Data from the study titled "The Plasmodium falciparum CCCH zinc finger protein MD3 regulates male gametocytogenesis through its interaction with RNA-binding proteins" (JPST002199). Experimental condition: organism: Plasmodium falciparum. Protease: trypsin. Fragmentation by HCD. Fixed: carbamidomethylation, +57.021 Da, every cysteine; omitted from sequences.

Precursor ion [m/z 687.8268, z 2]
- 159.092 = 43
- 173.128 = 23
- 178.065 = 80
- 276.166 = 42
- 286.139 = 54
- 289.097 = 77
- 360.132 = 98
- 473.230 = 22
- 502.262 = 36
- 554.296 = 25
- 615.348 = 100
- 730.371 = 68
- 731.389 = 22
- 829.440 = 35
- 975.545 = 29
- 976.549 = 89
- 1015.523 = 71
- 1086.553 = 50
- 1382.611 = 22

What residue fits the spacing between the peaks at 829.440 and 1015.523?
A residue mass of 186.079, that of tryptophan (W), matches the observed gap of 186.083.

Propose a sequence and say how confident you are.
{"CQAWVDLPETR": "confident, 99%"}

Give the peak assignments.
{"159.092": "imm. W", "276.166": "y2", "289.097": "b2", "360.132": "b3", "502.262": "y4", "615.348": "y5", "730.371": "y6", "829.440": "y7", "1015.523": "y8", "1086.553": "y9"}